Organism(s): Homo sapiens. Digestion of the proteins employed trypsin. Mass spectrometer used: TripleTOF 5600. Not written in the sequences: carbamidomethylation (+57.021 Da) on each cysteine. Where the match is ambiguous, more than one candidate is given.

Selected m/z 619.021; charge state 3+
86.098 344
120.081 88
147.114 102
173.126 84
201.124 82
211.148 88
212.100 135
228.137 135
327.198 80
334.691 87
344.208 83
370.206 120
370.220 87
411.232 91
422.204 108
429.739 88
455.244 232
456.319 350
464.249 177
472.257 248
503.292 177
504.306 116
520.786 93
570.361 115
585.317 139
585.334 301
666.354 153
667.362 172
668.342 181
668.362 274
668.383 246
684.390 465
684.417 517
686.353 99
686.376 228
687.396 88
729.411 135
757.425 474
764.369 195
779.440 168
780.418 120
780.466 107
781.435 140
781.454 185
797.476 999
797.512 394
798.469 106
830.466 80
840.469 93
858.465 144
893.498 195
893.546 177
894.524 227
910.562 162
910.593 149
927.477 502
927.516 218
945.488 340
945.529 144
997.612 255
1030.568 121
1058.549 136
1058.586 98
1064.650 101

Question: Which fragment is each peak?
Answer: y1 (147.11), y4 (456.32), y5 (570.36), y6 (684.42), y7 (797.48), y8 (910.56), y9 (997.61), b4 (472.26), b5 (585.33), b6 (686.38), b7 (757.43), b8 (858.47), b8++ (429.74), b9 (945.49), b10 (1058.59), y7-NH3 (780.47), y8-NH3 (893.55), b6-H2O (668.38), b6-H2O++ (334.69), b7-H2O++ (370.21), b8-H2O (840.47), b9-H2O (927.48), b9-H2O++ (464.25), b10-H2O++ (520.79), int. SI (201.12), int. LN (228.14), imm L/I (86.10)

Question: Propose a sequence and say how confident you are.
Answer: RESVLTATSILNNPIVK (99%)

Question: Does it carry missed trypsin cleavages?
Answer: Missed cleavages: 1; C-terminal to R1.

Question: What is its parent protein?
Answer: DBIRD complex subunit ZNF326 (ZNF326, Q5BKZ1), residues 443 to 459.

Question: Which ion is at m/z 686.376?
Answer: The annotation at m/z 686.376 is b6, which stands for the first 6 residues (RESVLT), charge 1+.

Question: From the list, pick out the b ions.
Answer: b4, b5, b6, b7, b8, b9 and b10.